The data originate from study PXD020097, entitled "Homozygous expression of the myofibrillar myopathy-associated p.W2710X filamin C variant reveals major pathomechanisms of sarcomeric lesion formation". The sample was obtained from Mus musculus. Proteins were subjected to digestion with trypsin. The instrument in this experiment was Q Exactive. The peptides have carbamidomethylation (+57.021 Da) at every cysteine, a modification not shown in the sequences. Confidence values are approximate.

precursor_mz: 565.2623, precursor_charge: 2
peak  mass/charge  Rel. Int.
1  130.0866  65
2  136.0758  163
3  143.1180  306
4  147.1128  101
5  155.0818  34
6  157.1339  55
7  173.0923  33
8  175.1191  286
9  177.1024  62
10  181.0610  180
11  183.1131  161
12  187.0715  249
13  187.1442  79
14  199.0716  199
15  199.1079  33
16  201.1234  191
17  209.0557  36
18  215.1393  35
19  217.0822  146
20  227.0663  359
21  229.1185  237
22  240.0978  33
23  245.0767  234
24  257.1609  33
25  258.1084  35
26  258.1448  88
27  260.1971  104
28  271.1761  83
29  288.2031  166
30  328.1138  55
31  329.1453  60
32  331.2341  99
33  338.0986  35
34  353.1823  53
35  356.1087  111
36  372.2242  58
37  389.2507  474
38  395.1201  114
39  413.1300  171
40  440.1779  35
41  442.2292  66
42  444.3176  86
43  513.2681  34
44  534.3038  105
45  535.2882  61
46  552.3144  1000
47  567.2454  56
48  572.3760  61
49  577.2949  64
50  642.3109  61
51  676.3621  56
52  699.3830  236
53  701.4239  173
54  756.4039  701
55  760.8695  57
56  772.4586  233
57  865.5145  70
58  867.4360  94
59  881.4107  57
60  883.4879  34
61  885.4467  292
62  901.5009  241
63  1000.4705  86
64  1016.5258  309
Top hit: EDEGFYTIR
P(correct): 0.99
PTMs: none
Bonds covered: 8 of 8
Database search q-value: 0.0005
Protein's organism: Mus musculus
Residues the ladder does not order: none
What each peak is: 552.3144: y4 | 756.4039: y6 | 389.2507: y3 | 227.0663: b2-18 | 885.4467: y7 | 175.1191: y1 | 187.0715: internal EG | 699.3830: y5 | 245.0767: b2 | 413.1300: b4-18 | 288.2031: y2 | 136.0758: Imm-Y | 217.0822: a2 | 356.1087: b3-18 | 534.3038: y4-18 | 867.4360: y7-18 | 1000.4705: y8 | 271.1761: y2-17 | 187.1442: internal TI-28 | 535.2882: y4-17 | 372.2242: y3-17 | 215.1393: internal TI
Probable co-eluting peptide: LDEAEQLALK, 2+, precursor 565.31. Ions: 147.1128: y1 | 229.1185: b2 | 260.1971: y2 | 331.2341: y3 | 444.3176: y4 | 572.3760: y5 | 701.4239: y6 | 772.4586: y7 | 901.5009: y8 | 1016.5258: y9